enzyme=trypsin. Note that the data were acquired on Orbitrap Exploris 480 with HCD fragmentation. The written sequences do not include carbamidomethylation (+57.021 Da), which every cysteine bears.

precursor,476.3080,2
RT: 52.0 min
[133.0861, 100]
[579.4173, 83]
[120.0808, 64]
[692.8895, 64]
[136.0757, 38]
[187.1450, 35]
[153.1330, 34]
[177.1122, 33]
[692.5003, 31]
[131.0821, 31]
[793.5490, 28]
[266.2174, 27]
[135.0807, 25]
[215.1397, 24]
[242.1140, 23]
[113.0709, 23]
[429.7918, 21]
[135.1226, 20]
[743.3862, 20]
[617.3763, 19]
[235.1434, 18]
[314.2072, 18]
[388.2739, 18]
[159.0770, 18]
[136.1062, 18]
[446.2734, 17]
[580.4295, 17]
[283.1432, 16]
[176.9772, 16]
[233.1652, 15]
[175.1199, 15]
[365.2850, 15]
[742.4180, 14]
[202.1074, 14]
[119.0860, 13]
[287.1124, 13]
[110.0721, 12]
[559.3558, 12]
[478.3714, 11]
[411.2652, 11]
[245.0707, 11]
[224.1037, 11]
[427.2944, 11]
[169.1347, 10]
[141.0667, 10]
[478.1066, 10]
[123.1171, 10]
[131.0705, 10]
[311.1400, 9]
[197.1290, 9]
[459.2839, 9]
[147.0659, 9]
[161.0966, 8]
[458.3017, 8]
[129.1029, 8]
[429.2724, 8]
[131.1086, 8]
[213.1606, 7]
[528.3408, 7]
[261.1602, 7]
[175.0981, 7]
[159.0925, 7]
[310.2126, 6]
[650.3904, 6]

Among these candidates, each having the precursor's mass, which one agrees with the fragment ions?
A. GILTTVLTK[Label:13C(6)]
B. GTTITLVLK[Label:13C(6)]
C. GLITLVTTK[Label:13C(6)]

Answer: B

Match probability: 90%
What each peak is:
131.0821 a2
135.1226 y1-H2O
136.1062 y1-NH3
141.0667 b2-H2O
153.1330 y1
159.0770 b2
242.1140 b3-H2O
266.2174 y2
314.2072 int(TLV)
365.2850 y3
388.2739 y7-H2O 2+
427.2944 int(ITLV)
429.2724 int(TITL)
478.3714 y4
579.4173 y5
692.5003 y6
793.5490 y7